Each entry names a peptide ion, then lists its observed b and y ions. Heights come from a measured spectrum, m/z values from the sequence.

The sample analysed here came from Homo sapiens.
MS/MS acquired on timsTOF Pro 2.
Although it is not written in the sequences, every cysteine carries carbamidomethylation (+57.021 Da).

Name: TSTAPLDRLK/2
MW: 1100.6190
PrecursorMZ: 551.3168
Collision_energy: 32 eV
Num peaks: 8
260.197 655 y2+
416.298 413 y3+
531.325 792 y4+
644.409 534 y5+
741.462 999 y6+
812.499 603 y7+
913.547 517 y8+
1000.579 224 y9+

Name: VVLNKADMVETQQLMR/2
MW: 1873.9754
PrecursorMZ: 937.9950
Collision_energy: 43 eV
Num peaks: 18
199.144 520 b2+
306.159 260 y2+
419.243 229 y3+
426.271 312 b4+
547.302 343 y4+
554.366 416 b5+
625.403 458 b6+
675.361 281 y5+
740.430 125 b7+
776.408 114 y6+
871.471 510 b8+
905.451 406 y7+
970.539 250 b9+
1004.519 562 y8+
1135.560 281 y9+
1200.629 104 b11+
1250.587 552 y10+
1321.624 999 y11+

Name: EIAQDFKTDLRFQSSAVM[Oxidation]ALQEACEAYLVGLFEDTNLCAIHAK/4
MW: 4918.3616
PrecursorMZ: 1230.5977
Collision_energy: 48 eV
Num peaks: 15
355.209 584 y3+
468.293 507 y4+
539.330 415 y5+
636.306 860 y11++
699.361 692 y6+
704.325 384 b6+
709.840 692 y12++
766.382 353 y13++
794.893 999 y14++
1134.570 154 b20++
1298.639 430 b23++
1383.167 154 y24++
1418.686 154 y25++
1478.694 353 b26++
1588.779 599 y14+

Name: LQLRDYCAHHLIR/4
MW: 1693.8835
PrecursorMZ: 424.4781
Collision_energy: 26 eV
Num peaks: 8
242.150 174 b2+
269.677 695 y4++
401.287 999 y3+
538.346 811 y4+
675.405 304 y5+
746.442 145 y6+
789.425 174 b6+
1020.493 622 b8+

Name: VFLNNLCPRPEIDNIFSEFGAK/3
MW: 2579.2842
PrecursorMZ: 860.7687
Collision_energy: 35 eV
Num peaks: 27
247.144 779 b2+
275.171 451 y3+
360.228 536 b3+
422.240 634 y4+
474.271 755 b4+
557.795 280 b9++
588.314 122 b5+
638.314 317 y6+
701.398 158 b6+
727.385 134 b12++
733.862 573 y13++
785.383 670 y7+
811.912 999 y14++
860.439 585 y15++
861.429 682 b7+
898.467 256 y8+
940.454 950 y16++
958.482 548 b8+
996.996 378 y17++
1012.510 329 y9+
1054.017 926 y18++
1111.039 840 y19++
1127.537 134 y10+
1167.581 634 y20++
1241.115 597 y21++
1369.663 122 y12+
1466.716 439 y13+

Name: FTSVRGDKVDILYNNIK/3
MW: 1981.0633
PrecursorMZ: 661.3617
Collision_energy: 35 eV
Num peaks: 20
446.238 240 b8++
488.283 270 y4+
495.772 969 b9++
496.774 539 y8++
553.285 380 b10++
591.325 549 b5+
609.828 999 b11++
648.346 529 b6+
651.346 659 y5+
763.373 420 b7+
764.430 529 y6+
804.923 100 b14++
861.944 240 b15++
877.514 100 y7+
891.468 250 b8+
918.005 360 y16++
992.541 460 y8+
1091.609 100 y9+
1105.564 390 b10+
1219.704 230 y10+

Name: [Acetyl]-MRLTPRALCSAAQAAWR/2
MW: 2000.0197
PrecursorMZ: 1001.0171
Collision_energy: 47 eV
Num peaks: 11
330.159 394 b2+
443.243 526 b3+
544.291 394 b4+
702.368 355 y6+
773.405 697 y7+
797.445 131 b6+
1228.629 355 b10+
1299.666 394 b11+
1457.743 999 y13+
1558.791 776 y14+
1671.875 302 y15+

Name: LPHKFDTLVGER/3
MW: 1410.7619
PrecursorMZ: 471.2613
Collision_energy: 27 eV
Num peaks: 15
348.203 333 b3+
361.183 602 y3+
420.224 640 b7++
460.251 563 y4+
476.298 999 b4+
476.766 474 b8++
573.336 756 y5+
601.320 871 y10++
623.366 448 b5+
649.846 666 y11++
674.383 397 y6+
789.410 269 y7+
839.441 333 b7+
936.479 577 y8+
1064.573 679 y9+

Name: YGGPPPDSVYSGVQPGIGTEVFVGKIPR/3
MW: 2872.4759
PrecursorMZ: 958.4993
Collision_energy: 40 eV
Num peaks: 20
472.219 337 b5+
570.372 337 y5+
658.390 566 y12++
669.441 578 y6+
684.299 132 b7+
735.427 530 y14++
799.457 156 y15++
870.399 337 b9+
877.502 409 y17++
921.018 999 y18++
1002.549 289 y19++
1044.620 132 y9+
1095.599 674 y21++
1201.639 120 y23++
1202.689 518 y11+
1250.166 120 y24++
1276.584 554 b13+
1404.643 541 b14+
1469.848 144 y14+
1671.801 457 b17+

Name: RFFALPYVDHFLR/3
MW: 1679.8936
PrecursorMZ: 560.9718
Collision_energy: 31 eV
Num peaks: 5
451.245 222 b3+
522.282 244 b4+
572.330 311 y4+
635.366 488 b5+
786.426 999 y6+

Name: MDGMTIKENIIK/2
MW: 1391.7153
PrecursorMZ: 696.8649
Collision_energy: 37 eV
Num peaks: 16
247.075 500 b2+
304.096 543 b3+
373.281 705 y3+
487.324 999 y4+
536.184 500 b5+
616.366 147 y5+
744.461 705 y6+
857.545 661 y7+
906.406 602 b8+
958.593 661 y8+
1020.449 162 b9+
1089.634 162 y9+
1133.533 294 b10+
1146.655 294 y10+
1246.617 147 b11+
1261.682 705 y11+

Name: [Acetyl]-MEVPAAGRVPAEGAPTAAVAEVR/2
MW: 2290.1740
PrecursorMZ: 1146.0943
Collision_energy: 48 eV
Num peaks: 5
402.169 343 b3+
854.419 343 b8+
1041.569 406 y11+
1121.577 999 b11+
1338.701 375 y14+